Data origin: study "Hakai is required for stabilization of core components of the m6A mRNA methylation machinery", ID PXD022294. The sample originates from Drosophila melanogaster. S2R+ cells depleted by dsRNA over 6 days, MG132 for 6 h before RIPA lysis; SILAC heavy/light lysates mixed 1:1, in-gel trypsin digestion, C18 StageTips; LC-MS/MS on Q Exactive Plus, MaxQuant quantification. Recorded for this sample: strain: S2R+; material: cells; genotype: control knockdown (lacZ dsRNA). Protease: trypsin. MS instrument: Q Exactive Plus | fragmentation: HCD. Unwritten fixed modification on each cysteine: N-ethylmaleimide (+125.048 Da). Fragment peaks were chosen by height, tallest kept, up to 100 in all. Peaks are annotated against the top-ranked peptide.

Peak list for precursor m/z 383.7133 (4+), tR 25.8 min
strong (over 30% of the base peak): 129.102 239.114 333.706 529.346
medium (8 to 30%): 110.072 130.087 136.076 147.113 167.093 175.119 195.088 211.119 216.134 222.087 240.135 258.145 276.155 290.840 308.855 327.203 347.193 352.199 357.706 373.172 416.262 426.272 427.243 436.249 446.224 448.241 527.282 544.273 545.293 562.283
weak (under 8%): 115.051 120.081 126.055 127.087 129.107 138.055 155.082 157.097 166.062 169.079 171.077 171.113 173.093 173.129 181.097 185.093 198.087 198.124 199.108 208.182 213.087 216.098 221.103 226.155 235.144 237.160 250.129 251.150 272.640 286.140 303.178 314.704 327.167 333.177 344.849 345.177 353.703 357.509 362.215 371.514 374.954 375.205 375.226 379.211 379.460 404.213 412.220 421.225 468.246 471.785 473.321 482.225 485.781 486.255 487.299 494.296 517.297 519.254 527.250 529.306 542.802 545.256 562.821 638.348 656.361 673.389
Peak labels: 129.102 is y1-H2O, 147.113 is y1, 347.193 is y3, 545.293 is b5, 258.145 is y2-H2O, 427.243 is b8-H2O++, 436.249 is b8++, 216.134 is b2, 448.241 is y4, 327.203 is internal KPT, 562.283 is y5, 276.155 is y2, 130.087 is y1-NH3, 544.273 is y5-H2O, 426.272 is internal TVKP, 527.282 is b5-H2O, 446.224 is b4, 379.211 is precursor-H2O++++, 485.781 is b9++, 379.460 is precursor-NH3++++, 545.256 is y5-NH3, 517.297 is a5, 345.177 is b3, 173.093 is b3++, 199.108 is b2-NH3, 421.225 is y8-H2O++, 198.124 is b2-H2O, 272.640 is y5-H2O++, 656.361 is b6-NH3, 542.802 is b10++, 673.389 is b6, 412.220 is internal PTVN, 327.167 is b3-H2O
Assignment: SKETVKPTVNTAEK (0.99)
Modifications: none | Elemental formula: C65H114N18O24 | Error: -0.8 ppm | Intensity explained: 45% | Cleavages seen: 11 of 13 | Source protein: E3 SUMO-protein ligase RanBP2 (Nup358, A0A0B4K7J2) | Precursor neutral mass: 1530.824 Da | Residues the ladder does not order: S1-K2, P7-T8